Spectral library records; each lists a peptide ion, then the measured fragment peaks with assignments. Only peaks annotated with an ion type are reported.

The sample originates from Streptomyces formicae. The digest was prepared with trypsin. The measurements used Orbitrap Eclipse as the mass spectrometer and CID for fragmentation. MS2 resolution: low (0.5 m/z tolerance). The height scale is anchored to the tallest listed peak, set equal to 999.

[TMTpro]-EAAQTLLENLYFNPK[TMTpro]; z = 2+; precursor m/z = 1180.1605
[
451.22(169) [y1]
548.34(999) [y2]
549.33(347) [y2 M+1]
576.30(85) [b3]
662.43(296) [y3]
663.45(109) [y3 M+1]
704.40(174) [b4]
805.35(128) [b5]
809.47(251) [y4]
810.48(170) [y4 M+1]
900.43(132) [b6-H2O]
918.54(137) [b6]
972.48(332) [y5]
1031.55(290) [b7]
1085.53(240) [y6]
1086.61(129) [y6 M+1]
1160.60(300) [b8]
1161.56(249) [b8 M+1]
1199.65(177) [y7]
1274.63(182) [b9]
1311.60(89) [y8-NH3]
1328.76(134) [y8]
1387.82(235) [b10]
1533.75(81) [b11-NH3]
1550.84(250) [b11]
1554.76(70) [y10]
1555.90(84) [y10 M+1]
1697.79(235) [b12]
1794.81(111) [b13-NH3]
1795.83(151) [b13-NH3 M+1]
1811.82(197) [b13]
]
Confidence: very high

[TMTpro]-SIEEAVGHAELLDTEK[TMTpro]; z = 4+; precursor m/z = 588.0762
[
451.27(999) [y1]
452.20(173) [y1 M+1]
664.40(117) [b10 2+ or y3-NH3]
720.88(360) [b11 2+]
777.45(511) [b12 2+]
834.91(268) [b13 2+]
885.46(89) [b14 2+]
]
Confidence: very high